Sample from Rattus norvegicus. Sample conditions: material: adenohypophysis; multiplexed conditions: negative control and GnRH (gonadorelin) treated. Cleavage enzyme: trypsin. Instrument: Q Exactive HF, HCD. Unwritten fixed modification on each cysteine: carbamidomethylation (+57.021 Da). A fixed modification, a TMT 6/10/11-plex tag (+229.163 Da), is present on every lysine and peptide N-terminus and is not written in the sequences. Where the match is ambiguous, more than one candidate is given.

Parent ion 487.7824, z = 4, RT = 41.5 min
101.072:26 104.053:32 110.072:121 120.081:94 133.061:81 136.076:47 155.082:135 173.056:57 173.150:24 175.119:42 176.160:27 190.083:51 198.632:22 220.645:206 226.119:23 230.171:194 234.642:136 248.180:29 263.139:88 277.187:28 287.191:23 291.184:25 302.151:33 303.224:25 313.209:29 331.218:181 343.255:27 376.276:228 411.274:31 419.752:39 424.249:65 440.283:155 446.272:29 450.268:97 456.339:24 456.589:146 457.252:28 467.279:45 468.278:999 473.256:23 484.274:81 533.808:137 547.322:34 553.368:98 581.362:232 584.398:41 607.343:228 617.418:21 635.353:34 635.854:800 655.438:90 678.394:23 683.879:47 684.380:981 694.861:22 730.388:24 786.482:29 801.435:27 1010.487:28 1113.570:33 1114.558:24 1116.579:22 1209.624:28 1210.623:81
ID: THLPGFVEQAGALK plus a sodium ion in place of a proton (+21.982 Da), site not determined
Match probability: 0.90
Source protein: Peroxiredoxin-5, mitochondrial (Prdx5, Q9R063)
Position in protein: 102-115
Neutral mass: 1947.100 Da
What each peak is: 468.278 is b(2), 684.380 is y(11)²⁺, 635.854 is y(10)²⁺, 581.362 is b(3), 607.343 is y(9)²⁺, 376.276 is y(1), 230.171 is tag ion, 331.218 is b(1), 440.283 is a(2), 533.808 is y(8)²⁺, 234.642 is b(2)²⁺, 155.082 is PG internal, 110.072 is immonium H, 553.368 is a(3), 450.268 is b(2)-H2O, 120.081 is immonium F, 484.274 is y(7)²⁺, 302.151 is PGF internal, 101.072 is immonium Q, 291.184 is b(3)²⁺, 303.224 is a(1), 694.861 is b(11)²⁺, 617.418 is y(4)